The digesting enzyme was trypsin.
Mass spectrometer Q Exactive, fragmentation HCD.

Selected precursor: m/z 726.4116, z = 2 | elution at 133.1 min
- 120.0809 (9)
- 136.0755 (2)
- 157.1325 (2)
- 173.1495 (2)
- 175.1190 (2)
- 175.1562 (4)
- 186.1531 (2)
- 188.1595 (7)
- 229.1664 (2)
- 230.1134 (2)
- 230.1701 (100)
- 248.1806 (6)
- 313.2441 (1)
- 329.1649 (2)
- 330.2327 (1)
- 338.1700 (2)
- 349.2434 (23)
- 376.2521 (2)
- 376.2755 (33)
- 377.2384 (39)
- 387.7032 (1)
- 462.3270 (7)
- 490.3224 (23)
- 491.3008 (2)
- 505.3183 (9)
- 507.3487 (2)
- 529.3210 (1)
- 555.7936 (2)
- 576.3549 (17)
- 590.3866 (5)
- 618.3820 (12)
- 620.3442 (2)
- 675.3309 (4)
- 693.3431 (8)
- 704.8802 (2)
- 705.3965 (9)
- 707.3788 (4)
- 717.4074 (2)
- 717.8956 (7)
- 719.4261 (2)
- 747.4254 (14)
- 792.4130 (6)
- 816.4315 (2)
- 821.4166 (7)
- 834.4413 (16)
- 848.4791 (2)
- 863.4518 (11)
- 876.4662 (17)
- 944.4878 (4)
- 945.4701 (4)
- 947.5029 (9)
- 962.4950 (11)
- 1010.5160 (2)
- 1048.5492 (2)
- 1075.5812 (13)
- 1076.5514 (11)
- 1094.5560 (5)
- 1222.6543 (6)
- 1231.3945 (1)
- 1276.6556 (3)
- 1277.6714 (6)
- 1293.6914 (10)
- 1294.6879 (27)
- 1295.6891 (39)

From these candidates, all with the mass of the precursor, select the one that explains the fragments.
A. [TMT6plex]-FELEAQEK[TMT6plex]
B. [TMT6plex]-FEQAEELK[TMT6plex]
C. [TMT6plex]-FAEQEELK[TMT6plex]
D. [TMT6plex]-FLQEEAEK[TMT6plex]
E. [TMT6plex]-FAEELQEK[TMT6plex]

D
Matching b and y ions: 6 for A, 4 for B, 4 for C, 14 for D and 6 for E.

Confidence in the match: very strong
Fragment assignments: 120.08 immonium F, 230.17 whole tag, 349.24 a1, 376.28 y1, 377.24 b1, 462.33 a2, 490.32 b2, 505.32 y2, 576.35 y3, 590.39 a3, 618.38 b3, 705.40 y4, 717.41 parent-H2O++, 717.90 parent-NH3++, 719.43 a4, 747.43 b4, 816.43 y5-H2O, 834.44 y5, 876.47 b5, 944.49 y6-H2O, 945.47 y6-NH3, 947.50 b6, 962.50 y6, 1048.55 a7, 1075.58 y7, 1076.55 b7